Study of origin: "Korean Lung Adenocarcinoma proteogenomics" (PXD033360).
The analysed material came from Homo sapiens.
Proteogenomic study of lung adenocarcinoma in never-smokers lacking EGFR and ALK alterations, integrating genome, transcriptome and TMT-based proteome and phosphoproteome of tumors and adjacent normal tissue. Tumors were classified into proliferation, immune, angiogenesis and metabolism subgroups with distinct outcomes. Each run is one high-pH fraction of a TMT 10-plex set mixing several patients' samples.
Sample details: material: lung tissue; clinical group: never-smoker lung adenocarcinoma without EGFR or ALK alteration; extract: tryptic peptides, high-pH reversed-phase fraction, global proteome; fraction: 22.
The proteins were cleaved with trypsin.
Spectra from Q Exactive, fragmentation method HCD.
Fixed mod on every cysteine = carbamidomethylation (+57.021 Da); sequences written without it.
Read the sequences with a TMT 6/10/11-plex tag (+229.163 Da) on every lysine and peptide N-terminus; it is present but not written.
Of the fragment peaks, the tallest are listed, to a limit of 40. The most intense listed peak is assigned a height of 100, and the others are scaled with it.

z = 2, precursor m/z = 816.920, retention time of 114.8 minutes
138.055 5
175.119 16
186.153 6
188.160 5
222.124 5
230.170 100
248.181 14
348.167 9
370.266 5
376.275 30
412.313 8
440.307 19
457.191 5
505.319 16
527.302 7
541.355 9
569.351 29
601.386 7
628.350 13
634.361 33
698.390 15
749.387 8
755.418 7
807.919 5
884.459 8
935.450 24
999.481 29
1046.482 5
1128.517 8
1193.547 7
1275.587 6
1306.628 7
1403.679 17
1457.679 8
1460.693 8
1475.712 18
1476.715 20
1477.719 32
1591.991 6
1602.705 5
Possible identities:
  PLEEGEDEEK: 0.99
Formula: C64[13C]8H115N13[15N]2O27 | Explained intensity: 63% | Protein: Major vault protein (MVP, Q14764) | Position in protein: 339-348 | Organism: Homo sapiens | Observed mass: 1631.825 Da | Termini: one end was not made by the enzyme
Matched peaks: [(376.275, "y1"), (505.319, "y2"), (634.361, "y3"), (749.387, "y4"), (935.450, "y6"), (1193.547, "y8"), (1306.628, "y9"), (440.307, "b2"), (569.351, "b3"), (698.390, "b4"), (755.418, "b5"), (884.459, "b6"), (999.481, "b7"), (1128.517, "b8"), (1046.482, "y7-H2O"), (412.313, "a2"), (541.355, "a3"), (807.919, "precursor-H2O^2"), (230.170, "intact tag")]